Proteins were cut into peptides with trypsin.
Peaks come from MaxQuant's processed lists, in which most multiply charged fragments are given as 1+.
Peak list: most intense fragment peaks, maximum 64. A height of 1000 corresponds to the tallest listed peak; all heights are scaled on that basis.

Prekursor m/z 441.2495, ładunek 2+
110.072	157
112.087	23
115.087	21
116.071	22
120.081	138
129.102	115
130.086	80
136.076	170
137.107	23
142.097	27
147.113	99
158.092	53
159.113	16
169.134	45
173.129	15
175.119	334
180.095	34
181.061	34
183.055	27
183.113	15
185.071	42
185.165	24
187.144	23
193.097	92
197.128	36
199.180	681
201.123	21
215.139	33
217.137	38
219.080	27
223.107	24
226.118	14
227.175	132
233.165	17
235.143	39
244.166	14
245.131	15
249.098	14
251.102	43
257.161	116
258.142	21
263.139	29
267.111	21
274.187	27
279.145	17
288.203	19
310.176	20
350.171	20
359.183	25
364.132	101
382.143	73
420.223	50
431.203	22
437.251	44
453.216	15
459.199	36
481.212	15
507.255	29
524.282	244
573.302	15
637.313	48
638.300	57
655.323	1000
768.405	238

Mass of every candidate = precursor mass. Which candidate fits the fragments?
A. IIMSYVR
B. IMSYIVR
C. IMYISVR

The answer is IIMSYVR, option A.

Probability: 0.99
Identified fragments: [(175.119, "y(1)"), (274.187, "y(2)"), (437.251, "y(3)"), (524.282, "y(4)"), (655.323, "y(5)"), (768.405, "y(6)"), (227.175, "b(2)"), (158.092, "y(1)-NH3"), (257.161, "y(2)-NH3"), (420.223, "y(3)-NH3"), (507.255, "y(4)-NH3"), (637.313, "y(5)-H2O"), (638.300, "y(5)-NH3"), (199.180, "a(2)"), (217.137, "int IM-CO"), (219.080, "int MS"), (223.107, "int SY-CO"), (235.143, "int YV-CO"), (245.131, "int IM"), (251.102, "int SY"), (263.139, "int YV"), (350.171, "int SYV"), (364.132, "int MSY-H2O"), (382.143, "int MSY"), (481.212, "int MSYV"), (112.087, "imm. R-NH3"), (136.076, "imm. Y")]